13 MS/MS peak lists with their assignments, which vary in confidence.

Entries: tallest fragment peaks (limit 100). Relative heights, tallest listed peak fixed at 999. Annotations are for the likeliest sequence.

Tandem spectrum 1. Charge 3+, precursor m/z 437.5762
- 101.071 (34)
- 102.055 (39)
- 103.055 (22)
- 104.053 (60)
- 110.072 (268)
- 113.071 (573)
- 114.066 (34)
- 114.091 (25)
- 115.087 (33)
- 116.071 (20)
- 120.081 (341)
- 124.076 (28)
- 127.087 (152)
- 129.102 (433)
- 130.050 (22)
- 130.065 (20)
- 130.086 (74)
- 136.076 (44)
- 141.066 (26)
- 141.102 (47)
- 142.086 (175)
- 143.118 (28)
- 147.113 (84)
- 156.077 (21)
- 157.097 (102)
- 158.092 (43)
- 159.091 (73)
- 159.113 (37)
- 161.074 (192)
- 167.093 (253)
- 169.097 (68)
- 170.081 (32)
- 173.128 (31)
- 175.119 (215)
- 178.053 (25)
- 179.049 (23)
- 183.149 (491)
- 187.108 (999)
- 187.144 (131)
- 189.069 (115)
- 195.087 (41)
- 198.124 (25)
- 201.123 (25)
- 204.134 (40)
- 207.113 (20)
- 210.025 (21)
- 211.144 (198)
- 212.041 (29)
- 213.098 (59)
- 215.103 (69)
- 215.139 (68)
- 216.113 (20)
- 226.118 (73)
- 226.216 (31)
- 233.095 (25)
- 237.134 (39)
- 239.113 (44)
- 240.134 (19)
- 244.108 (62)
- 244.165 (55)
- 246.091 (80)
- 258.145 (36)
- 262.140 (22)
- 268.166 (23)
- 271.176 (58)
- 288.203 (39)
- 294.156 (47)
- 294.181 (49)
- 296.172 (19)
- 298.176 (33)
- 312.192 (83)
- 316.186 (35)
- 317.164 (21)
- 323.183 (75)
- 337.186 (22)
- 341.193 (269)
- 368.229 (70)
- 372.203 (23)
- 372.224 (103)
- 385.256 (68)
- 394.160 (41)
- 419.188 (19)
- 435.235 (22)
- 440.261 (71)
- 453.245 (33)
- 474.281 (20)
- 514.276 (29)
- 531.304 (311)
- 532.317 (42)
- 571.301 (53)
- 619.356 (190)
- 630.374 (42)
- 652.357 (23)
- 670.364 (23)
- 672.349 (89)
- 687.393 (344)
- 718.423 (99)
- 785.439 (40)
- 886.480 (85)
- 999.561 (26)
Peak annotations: M immonium (104.053), H immonium (110.072), y1-H2O (129.102), y1-NH3 (130.086), y1 (147.113), a2 (187.108), b2 (215.103), internal PLT-H2O (294.181), internal TLT-H2O (298.176), internal PLT (312.192), internal TLT (316.186), y2-H2O (323.183), y2 (341.193), y7-NH3++ (435.235), y3 (440.261), y4 (571.301), y5 (672.349), y6 (785.439), y7 (886.480), y8 (999.561)
Proposed sequence: DVPLTLTMVH[+57.0215]K (fair)

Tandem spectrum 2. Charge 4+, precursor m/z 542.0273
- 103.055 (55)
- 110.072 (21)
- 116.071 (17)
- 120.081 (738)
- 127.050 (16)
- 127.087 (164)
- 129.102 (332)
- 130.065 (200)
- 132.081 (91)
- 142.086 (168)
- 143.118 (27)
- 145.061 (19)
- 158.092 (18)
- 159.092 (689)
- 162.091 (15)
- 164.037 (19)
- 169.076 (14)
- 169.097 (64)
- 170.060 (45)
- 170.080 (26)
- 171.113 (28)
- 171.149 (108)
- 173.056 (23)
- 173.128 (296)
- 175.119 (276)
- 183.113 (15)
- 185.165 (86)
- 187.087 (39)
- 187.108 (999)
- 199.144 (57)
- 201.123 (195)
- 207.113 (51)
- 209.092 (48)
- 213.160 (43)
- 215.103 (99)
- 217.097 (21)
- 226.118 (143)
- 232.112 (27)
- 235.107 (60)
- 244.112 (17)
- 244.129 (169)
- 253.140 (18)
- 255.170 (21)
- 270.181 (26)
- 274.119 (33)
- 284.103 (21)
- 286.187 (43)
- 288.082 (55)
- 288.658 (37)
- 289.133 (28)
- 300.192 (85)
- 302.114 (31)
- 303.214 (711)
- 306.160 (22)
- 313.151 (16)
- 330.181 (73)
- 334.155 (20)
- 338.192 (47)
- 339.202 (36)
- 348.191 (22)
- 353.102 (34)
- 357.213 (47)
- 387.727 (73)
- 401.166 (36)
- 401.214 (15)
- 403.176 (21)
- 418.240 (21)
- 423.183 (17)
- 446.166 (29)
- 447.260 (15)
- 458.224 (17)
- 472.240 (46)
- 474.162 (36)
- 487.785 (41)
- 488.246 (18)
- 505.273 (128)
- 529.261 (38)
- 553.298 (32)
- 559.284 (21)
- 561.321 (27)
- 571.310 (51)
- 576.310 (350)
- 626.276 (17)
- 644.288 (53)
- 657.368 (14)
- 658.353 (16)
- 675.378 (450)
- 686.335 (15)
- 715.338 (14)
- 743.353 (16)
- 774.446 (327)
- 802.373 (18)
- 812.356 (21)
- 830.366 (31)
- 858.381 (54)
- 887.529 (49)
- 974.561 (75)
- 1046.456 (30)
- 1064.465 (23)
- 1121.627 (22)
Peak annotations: F immonium (120.081), internal VA-CO (143.118), internal N[+0.9840]G-CO (145.061), y1-NH3 (158.092), W immonium (159.092), y4+++ (169.097), internal VA (171.113), internal VV-CO (171.149), internal N[+0.9840]G (173.056), internal SI-CO (173.128), y1 (175.119), internal SI-H2O (183.113), internal IV-CO (185.165), a2 (187.108), internal VV (199.144), internal SI (201.123), internal FS-CO (207.113), internal IV (213.160), b2 (215.103), internal FS-H2O (217.097), internal FS (235.107), internal DK (244.129), y4++ (253.140), internal VVA (270.181), internal DW-CO (274.119), y2-NH3 (286.187), internal N[+0.9840]GD (288.082), y5++ (288.658), internal SIV (300.192), internal DW (302.114), y2 (303.214), internal WF-CO (306.160), internal FSI-H2O (330.181), internal WF (334.155), y6++ (338.192), internal FSI (348.191), internal DKL (357.213), y7++ (387.727), internal LN[+0.9840]GD (401.166), y3-NH3 (401.214), y3 (418.240), internal FSIV (447.260), b4 (458.224), internal DKLN[+0.9840] (472.240), internal N[+0.9840]GDW (474.162), y9++ (487.785), y4-NH3 (488.246), y4 (505.273), b5-H2O (553.298), y5-NH3 (559.284), y10++ (561.321), b5 (571.310), y5 (576.310), y6-H2O (657.368), y6-NH3 (658.353), y6 (675.378), b6 (686.335), b7 (743.353), y7 (774.446), b8 (858.381), y8 (887.529), y9 (974.561), y10 (1121.627)
Proposed sequence: DVDKLN[+0.9840]GDWFSIVVASDKR (firm)
Formula: C96H149N25O32
Error: +0.0 ppm
Matched intensity: 79%
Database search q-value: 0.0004

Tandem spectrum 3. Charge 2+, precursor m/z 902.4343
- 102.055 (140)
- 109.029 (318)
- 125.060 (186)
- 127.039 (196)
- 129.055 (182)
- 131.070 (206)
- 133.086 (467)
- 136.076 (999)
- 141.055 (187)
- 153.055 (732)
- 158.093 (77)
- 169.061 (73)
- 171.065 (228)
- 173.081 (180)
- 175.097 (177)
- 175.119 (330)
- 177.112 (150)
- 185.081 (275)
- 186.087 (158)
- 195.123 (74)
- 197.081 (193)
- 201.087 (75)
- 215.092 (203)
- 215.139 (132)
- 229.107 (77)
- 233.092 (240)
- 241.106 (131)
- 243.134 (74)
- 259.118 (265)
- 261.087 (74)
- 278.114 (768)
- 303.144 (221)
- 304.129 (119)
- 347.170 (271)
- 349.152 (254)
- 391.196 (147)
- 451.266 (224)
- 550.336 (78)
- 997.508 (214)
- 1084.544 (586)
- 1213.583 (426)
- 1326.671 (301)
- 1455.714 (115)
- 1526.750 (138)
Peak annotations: E immonium (102.055), Y immonium (136.076), y1-NH3 (158.093), y1 (175.119), internal NA (186.087), internal AE (201.087), internal EL-CO (215.139), internal EL (243.134), b2-NH3 (261.087), b2 (278.114), b3 (349.152), y3 (451.266), y4 (550.336), y8 (997.508), y9 (1084.544), y10 (1213.583), y11 (1326.671), y12 (1455.714), y13 (1526.750)
Proposed sequence: YNAELESGNQ[+0.9840]FVLYR (tentative); else YNAELESGN[+0.9840]QFVLYR (tentative)

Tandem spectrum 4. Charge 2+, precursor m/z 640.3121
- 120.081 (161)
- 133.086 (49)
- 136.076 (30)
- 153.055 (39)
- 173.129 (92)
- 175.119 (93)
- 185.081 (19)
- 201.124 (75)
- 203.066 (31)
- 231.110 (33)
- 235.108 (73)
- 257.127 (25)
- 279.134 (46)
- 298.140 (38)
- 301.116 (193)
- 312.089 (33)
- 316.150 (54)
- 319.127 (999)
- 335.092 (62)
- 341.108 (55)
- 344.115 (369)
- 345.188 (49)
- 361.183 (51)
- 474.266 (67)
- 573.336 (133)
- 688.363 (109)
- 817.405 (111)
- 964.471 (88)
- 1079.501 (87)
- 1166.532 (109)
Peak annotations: F immonium (120.081), a2 (173.129), y1 (175.119), b2 (201.124), b3-H2O (298.140), b3 (316.150), y3 (361.183), y4 (474.266), y5 (573.336), y6 (688.363), y7 (817.405), y8 (964.471), y9 (1079.501), y10 (1166.532)
Proposed sequence: ISDFEDVIGQ[+0.9840]R (firm)
Formula: C55H86N14O21
Error: +0.4 ppm
Matched intensity: 38%
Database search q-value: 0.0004
Taxon: Rattus norvegicus

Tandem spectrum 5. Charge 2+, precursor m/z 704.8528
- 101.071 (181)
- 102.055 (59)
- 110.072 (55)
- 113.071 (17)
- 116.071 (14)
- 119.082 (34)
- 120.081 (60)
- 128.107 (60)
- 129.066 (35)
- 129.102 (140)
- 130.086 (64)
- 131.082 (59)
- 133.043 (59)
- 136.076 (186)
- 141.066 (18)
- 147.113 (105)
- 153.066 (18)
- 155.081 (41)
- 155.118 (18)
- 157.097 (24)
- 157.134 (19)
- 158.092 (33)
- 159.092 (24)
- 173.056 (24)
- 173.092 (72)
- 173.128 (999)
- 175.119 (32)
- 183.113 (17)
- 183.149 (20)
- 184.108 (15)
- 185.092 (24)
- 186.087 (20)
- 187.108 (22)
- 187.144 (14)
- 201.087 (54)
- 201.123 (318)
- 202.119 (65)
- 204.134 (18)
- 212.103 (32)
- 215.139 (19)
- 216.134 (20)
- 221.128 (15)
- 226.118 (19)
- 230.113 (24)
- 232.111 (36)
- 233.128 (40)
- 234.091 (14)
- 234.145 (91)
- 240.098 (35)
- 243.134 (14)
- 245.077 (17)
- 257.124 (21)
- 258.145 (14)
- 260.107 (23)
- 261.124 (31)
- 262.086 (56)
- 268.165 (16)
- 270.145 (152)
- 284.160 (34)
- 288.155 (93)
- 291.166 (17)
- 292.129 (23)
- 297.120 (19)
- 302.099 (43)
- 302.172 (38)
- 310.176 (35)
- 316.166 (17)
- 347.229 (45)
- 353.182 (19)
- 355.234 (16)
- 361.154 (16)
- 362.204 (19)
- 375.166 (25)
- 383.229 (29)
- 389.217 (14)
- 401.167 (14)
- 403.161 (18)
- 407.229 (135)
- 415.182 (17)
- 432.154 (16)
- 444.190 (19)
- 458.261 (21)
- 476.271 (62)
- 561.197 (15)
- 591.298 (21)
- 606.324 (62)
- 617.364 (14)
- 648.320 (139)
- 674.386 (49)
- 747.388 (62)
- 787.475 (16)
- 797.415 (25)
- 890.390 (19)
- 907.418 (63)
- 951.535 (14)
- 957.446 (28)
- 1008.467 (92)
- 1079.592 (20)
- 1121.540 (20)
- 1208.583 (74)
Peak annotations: E immonium (102.055), y1-H2O (129.102), y1-NH3 (130.086), C(cam) immonium (133.043), y1 (147.113), internal VG (157.097), internal GD (173.056), a2 (173.128), b2-H2O (183.113), internal VS (187.108), internal LT-CO (187.144), b2 (201.123), internal LT (215.139), y2-H2O (216.134), internal C[+57.0215]V-CO (232.111), internal TC[+57.0215]-CO (234.091), y2 (234.145), internal EL (243.134), internal DE (245.077), internal C[+57.0215]V (260.107), internal TC[+57.0215] (262.086), b3-H2O (270.145), internal SLT-H2O (284.160), b3 (288.155), internal GDE (302.099), internal SLT (302.172), y3 (347.229), internal TC[+57.0215]V (361.154), b4-H2O (383.229), internal VGDE (401.167), internal GDEL (415.182), internal C[+57.0215]VGD (432.154), y4-H2O (458.261), y4 (476.271), y5 (591.298), y6 (648.320), y7 (747.388), y8-NH3 (890.390), y8 (907.418), y9 (1008.467), y10 (1121.540), y11 (1208.583)
Proposed sequence: TVSLTC[+57.0215]VGDELSK (firm)
Formula: C58H101N15O23S
Error: -0.4 ppm
Matched intensity: 61%
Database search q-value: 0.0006
Taxon: Rattus norvegicus

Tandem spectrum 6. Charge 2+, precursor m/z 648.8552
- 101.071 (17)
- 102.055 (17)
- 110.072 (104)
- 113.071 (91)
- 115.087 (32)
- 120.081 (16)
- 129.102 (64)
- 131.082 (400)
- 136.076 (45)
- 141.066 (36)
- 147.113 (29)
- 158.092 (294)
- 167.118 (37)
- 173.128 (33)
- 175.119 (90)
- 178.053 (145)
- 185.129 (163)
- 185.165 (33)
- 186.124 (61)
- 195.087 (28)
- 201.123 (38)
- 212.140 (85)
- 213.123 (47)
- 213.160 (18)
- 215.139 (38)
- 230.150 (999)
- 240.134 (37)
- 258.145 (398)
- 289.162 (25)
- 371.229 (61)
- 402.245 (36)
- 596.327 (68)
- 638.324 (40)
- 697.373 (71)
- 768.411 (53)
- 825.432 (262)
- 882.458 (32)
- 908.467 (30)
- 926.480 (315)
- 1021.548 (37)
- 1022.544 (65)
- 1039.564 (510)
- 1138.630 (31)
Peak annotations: none
Proposed sequence: not identified

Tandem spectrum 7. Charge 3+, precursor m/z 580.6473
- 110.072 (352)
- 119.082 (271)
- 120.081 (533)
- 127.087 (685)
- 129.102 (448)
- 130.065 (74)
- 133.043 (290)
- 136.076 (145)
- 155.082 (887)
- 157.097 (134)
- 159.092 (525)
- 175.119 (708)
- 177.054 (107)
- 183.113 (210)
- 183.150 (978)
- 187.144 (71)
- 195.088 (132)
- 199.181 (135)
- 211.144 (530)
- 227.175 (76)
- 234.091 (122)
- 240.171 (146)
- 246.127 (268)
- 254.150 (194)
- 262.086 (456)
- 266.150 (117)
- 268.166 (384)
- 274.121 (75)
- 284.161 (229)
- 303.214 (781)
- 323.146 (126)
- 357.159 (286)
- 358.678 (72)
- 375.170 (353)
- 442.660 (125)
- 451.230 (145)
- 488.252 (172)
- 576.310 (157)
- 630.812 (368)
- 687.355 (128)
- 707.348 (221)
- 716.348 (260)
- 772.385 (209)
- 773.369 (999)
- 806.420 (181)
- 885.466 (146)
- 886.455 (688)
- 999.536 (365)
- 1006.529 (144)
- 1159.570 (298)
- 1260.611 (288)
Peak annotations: H immonium (110.072), F immonium (120.081), a2 (129.102), C(cam) immonium (133.043), b2 (157.097), y1 (175.119), b3 (254.150), internal GPL (268.166), internal GHQ (323.146), internal LTC[+57.0215]-H2O (357.159), y5++ (358.678), internal LTC[+57.0215] (375.170), y3 (451.230), internal LLTC[+57.0215] (488.252), y10++ (630.812), y11++ (687.355), y5 (716.348), y6 (773.369), y7 (886.455), y8 (999.536), y9 (1159.570), y10 (1260.611)
Proposed sequence: VGPLLTC[+57.0215]LLGHQFQ[+0.9840]R (good)
Formula: C78H126N22O21S
Error: +0.7 ppm
Matched intensity: 48%
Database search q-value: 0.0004
Taxon: Rattus norvegicus

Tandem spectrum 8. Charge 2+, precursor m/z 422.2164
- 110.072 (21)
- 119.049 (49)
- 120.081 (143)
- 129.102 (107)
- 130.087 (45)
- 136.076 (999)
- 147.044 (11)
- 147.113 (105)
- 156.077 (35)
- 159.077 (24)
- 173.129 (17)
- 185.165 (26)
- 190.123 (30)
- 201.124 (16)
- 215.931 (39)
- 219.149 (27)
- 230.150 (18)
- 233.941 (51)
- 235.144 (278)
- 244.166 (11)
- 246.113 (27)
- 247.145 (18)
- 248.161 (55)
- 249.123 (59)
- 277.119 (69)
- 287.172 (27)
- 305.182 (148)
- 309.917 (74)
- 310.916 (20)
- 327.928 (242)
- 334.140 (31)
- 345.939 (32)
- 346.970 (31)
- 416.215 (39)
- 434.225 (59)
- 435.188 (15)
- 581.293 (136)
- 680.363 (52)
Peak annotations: F immonium (120.081), y1-H2O (129.102), y1-NH3 (130.087), Y immonium (136.076), y1 (147.113), internal GT (159.077), internal VF-CO (219.149), y2-H2O (230.150), a2 (235.144), internal VF (247.145), y2 (248.161), internal FQ[+0.9840]-CO (249.123), internal FQ[+0.9840] (277.119), y3-H2O (287.172), y3 (305.182), internal FQ[+0.9840]G (334.140), y4-H2O (416.215), y4 (434.225), internal FQ[+0.9840]GT (435.188), y5 (581.293), y6 (680.363)
Proposed sequence: YVFQ[+0.9840]GTK (firm)
Formula: C40H58N8O12
Error: +1.0 ppm
Matched intensity: 77%
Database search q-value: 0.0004
Taxon: Rattus norvegicus

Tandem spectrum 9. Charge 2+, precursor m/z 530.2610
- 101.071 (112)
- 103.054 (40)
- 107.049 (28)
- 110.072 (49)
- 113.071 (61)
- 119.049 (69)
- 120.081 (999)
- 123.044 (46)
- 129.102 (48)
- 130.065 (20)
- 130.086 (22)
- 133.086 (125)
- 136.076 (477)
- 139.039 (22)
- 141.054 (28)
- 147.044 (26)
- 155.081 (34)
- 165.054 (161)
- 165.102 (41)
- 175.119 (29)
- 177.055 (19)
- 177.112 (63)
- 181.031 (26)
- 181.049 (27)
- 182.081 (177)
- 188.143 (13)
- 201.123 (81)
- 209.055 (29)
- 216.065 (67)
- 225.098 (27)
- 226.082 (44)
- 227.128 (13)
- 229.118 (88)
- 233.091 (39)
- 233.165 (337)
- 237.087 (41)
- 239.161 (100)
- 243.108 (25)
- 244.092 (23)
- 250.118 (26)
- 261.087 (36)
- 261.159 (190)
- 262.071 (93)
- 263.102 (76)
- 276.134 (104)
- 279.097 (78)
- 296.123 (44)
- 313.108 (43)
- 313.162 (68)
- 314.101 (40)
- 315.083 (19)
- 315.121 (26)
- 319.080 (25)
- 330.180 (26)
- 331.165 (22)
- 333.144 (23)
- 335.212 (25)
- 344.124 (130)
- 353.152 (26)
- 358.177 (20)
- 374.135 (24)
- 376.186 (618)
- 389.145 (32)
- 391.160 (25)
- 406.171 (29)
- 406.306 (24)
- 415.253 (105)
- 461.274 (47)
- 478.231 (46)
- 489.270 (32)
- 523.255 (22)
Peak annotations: Q immonium (101.071), F immonium (120.081), Y immonium (136.076), y1 (182.081), internal DL-CO (201.123), internal DL (229.118), a2 (233.165), internal QN (243.108), b2 (261.159), internal FD (263.102), internal FQ (276.134), y2-NH3 (279.097), y2 (296.123), b3-H2O (358.177), b3 (376.186), y3-H2O (406.171), a4 (461.274), b4 (489.270), internal FDLF (523.255)
Proposed sequence: LFDLFQNY (good)
Formula: C52H70N10O14
Error: +0.1 ppm
Matched intensity: 61%
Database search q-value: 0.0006
Taxon: Rattus norvegicus

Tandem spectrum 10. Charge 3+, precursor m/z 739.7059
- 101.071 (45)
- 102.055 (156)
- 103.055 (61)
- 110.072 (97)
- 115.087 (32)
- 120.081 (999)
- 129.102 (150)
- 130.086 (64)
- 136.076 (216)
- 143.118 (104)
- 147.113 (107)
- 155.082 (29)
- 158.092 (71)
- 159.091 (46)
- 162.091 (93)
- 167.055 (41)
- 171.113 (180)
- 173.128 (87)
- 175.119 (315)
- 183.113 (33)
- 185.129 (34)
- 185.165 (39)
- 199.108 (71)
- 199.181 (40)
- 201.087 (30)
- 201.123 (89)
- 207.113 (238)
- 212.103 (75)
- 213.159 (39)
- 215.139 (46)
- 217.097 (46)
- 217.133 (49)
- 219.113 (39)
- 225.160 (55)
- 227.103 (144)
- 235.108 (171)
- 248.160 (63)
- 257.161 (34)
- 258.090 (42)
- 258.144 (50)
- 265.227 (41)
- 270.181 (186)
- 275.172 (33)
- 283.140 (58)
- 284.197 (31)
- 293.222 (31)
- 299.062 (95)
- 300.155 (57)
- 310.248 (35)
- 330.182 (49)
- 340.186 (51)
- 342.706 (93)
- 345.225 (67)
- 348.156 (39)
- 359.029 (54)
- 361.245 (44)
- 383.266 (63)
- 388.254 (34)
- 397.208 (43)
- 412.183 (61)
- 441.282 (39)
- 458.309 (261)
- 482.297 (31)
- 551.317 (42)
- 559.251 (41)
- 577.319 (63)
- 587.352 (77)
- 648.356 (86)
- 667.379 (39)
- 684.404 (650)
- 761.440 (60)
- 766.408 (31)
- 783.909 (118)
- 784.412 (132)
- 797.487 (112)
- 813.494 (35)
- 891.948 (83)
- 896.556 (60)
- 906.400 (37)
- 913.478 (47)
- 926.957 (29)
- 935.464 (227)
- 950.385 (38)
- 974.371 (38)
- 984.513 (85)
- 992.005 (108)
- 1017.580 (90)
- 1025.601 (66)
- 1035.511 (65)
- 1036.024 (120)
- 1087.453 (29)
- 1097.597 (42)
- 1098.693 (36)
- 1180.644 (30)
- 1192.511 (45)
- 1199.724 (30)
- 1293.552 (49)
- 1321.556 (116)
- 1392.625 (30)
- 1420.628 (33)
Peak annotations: E immonium (102.055), F immonium (120.081), Y immonium (136.076), internal LG-CO (143.118), y1-NH3 (158.092), internal LG (171.113), internal SI-CO (173.128), y1 (175.119), internal SI-H2O (183.113), internal VL-CO (185.165), internal PE-CO (199.108), internal SI (201.123), a2 (207.113), internal VL (213.159), b2-H2O (217.097), internal PE (227.103), b2 (235.108), internal LGI (284.197), internal ELG (300.155), b3-H2O (330.182), internal LPE (340.186), y6++ (342.706), y3 (345.225), internal PELG (397.208), y4-NH3 (441.282), y4 (458.309), y5 (587.352), y6-NH3 (667.379), y6 (684.404), y7 (797.487), y15++ (891.948), y8 (896.556), y16-NH3++ (926.957), y16++ (935.464), b8 (950.385), y17++ (992.005), y9 (1025.601), b10 (1192.511), b11 (1321.556), a12 (1392.625), b12 (1420.628)
Proposed sequence: FSISTDYNLEEVLPELGIR with a sodium ion in place of a proton (+21.982 Da); the site is not settled (good)

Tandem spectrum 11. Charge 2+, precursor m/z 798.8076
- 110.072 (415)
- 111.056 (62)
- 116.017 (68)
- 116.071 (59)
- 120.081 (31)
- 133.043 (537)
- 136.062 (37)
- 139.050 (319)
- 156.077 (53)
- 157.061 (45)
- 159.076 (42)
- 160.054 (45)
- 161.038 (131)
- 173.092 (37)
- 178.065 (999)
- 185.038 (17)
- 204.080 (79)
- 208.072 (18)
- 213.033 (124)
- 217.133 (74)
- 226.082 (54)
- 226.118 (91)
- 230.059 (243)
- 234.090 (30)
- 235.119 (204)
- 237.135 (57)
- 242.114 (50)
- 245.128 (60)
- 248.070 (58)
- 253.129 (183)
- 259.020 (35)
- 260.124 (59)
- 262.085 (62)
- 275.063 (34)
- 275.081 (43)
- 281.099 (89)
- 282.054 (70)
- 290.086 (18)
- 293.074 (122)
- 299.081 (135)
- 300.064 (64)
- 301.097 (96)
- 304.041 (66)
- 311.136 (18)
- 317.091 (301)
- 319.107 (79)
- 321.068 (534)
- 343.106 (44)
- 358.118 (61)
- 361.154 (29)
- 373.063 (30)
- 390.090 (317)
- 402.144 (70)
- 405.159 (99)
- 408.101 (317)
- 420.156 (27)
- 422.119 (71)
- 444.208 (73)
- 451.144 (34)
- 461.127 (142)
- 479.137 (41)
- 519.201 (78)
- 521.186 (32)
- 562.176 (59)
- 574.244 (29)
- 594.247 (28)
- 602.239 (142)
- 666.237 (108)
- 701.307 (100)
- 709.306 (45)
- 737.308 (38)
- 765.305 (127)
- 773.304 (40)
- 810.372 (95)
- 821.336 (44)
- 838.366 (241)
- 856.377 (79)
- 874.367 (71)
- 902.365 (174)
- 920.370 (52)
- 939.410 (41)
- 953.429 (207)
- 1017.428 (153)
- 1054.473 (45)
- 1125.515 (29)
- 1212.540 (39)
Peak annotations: H immonium (110.072), y1 (116.071), F immonium (120.081), a1 (133.043), y2-H2O (235.119), internal SAT-H2O (242.114), y2 (253.129), internal SAT (260.124), a2 (293.074), internal C[+57.0215]SA-H2O (301.097), internal C[+57.0215]SA (319.107), b2 (321.068), internal NM[+15.9949]V (361.154), b3-H2O (390.090), internal PFC[+57.0215] (405.159), b3 (408.101), internal C[+57.0215]SAT (420.156), internal C[+57.0215]NM[+15.9949] (422.119), a4 (451.144), b4-H2O (461.127), b4 (479.137), internal PFC[+57.0215]N (519.201), internal C[+57.0215]NM[+15.9949]V (521.186), b5-H2O (562.176), internal PFC[+57.0215]NM[+15.9949] (666.237), y6-CH4SO (709.306), internal PFC[+57.0215]NM[+15.9949]V (765.305), y6 (773.304), y7-CH4SO (856.377), y7 (920.370), y8-CH4SO (953.429), y8 (1017.428), y9-CH4SO (1054.473), y10-CH4SO (1125.515), y11-CH4SO (1212.540)
Proposed sequence: C[+57.0215]C[+57.0215]SATPFC[+57.0215]NM[+15.9949]VHP (firm)
Formula: C64H97N19O21S4
Error: +1.1 ppm
Matched intensity: 48%
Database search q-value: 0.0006
Taxon: Rattus norvegicus

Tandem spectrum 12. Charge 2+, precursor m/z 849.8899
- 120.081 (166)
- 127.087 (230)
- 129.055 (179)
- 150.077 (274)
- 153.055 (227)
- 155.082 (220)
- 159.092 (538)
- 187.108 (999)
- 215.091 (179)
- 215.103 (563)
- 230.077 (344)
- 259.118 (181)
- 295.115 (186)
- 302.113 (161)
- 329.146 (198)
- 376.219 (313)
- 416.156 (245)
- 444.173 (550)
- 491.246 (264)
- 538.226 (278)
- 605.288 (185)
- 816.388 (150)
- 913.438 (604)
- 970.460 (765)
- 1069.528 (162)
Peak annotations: internal GP-CO (127.087), internal GP (155.082), W immonium (159.092), a2 (187.108), b2 (215.103), internal ND (230.077), internal DW (302.113), b3 (329.146), y4 (376.219), internal NDW (416.156), b4 (444.173), y5 (491.246), internal PPNNN[+0.9840] (538.226), y6 (605.288), y8 (816.388), y9 (913.438), y10 (970.460), y11 (1069.528)
Proposed sequence: DVNDWVGPPNNN[+0.9840]GATK (firm)
Formula: C72H107N21O27
Error: +0.4 ppm
Matched intensity: 83%
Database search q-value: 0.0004

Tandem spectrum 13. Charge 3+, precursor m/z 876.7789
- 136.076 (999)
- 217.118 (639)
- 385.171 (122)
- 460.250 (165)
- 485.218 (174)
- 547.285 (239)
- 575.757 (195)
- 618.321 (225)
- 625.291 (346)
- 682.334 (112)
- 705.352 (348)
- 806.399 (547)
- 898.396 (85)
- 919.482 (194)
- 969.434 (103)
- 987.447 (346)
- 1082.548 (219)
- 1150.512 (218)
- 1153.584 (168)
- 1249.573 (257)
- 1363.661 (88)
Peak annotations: Y immonium (136.076), y2 (217.118), internal PSAE (385.171), y4 (460.250), y5 (547.285), y6 (618.321), y7 (705.352), y8 (806.399), b9-H2O (898.396), y9 (919.482), b10-H2O (969.434), b10 (987.447), y10 (1082.548), b11 (1150.512), y11 (1153.584), b12 (1249.573)
Proposed sequence: APSAEVEMTAYVLLAYLTSASSRPT (firm)
Formula: C116H186N28O39S
Error: -0.2 ppm
Matched intensity: 84%
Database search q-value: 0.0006

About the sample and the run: This sample is of Rattus norvegicus origin. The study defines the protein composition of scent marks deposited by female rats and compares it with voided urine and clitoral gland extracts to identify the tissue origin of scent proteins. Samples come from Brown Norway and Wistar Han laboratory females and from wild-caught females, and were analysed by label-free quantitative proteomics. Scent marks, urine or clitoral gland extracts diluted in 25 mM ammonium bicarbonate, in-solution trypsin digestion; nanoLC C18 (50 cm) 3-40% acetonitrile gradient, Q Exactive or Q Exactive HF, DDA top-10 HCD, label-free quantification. enzyme=trypsin.